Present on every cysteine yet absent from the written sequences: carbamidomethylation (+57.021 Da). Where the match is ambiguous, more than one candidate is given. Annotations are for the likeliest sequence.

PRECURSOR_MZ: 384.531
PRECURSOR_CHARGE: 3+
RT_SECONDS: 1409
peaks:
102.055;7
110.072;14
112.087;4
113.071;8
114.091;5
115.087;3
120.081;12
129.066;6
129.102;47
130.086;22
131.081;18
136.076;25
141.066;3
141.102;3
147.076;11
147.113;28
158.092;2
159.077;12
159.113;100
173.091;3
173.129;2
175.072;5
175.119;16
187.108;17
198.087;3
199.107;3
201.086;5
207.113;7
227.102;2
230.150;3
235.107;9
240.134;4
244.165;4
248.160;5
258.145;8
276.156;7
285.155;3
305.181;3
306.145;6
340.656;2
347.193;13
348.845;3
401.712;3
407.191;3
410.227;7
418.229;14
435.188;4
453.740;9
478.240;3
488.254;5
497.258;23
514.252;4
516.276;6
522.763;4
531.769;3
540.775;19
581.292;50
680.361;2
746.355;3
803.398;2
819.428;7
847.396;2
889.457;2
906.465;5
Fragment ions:
147.113: y1
248.160: y2
305.181: y3
516.276: y5
410.227: y7++
453.740: y8++
497.258: y9++
540.775: y10++
159.077: b2
847.396: b8
129.102: y1-H2O
130.086: y1-NH3
230.150: y2-H2O
401.712: y7-NH3++
889.457: y8-NH3
488.254: y9-H2O++
531.769: y10-H2O++
141.066: b2-H2O
131.081: a2
478.240: internal-SSFR
112.087: immonium R-NH3
120.081: immonium F
Putative peptide: ASSSFRPNGTK
Match probability: 0.99
Other possibilities: n/a
Calculated monoisotopic mass: 1150.5731 Da
Share of listed intensity explained: 37%
Bond coverage: 8 of 10

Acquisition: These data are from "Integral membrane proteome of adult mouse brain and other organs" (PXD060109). Taxon: Mus musculus. Conditions of this sample: genotype: wild type; material: lung; extract: integral membrane fraction (carbonate-extracted); time: adult. Digestion protease: trypsin.